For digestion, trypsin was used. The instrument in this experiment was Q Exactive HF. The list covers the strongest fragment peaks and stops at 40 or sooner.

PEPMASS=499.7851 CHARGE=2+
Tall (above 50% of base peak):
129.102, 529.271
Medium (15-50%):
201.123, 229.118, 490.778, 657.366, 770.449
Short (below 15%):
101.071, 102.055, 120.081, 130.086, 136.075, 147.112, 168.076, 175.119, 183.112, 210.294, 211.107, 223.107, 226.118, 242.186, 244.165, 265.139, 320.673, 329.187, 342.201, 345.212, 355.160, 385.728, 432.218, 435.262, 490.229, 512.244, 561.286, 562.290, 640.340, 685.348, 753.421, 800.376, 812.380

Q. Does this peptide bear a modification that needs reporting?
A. No modification to report.

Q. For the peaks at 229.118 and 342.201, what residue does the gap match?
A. Gap: 113.083 | Match: leucine or isoleucine (L/I) | Residue mass: 113.084

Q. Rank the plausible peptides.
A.
* EVIKPQER	99%

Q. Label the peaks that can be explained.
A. y1 +R 175.12, y3 +QE 432.22, y4 +P 529.27, y4^2 265.14, y5 +K 657.37, y5^2 329.19, y6 +I 770.45, y6^2 385.73, y7^2 +V 435.26, b2 +EV 229.12, b3 +I 342.20, y4-NH3 512.24, y5-NH3 640.34, y5-NH3^2 320.67, y6-NH3 753.42, b2-H2O 211.11, a1 102.06, a2 201.12, precursor-H2O^2 490.78, PQ internal 226.12, IK internal 242.19, PQE internal 355.16, immonium Q 101.07

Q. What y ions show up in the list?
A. y1, y3, y4, y5, y6 and y7.

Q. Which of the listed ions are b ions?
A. b2 and b3.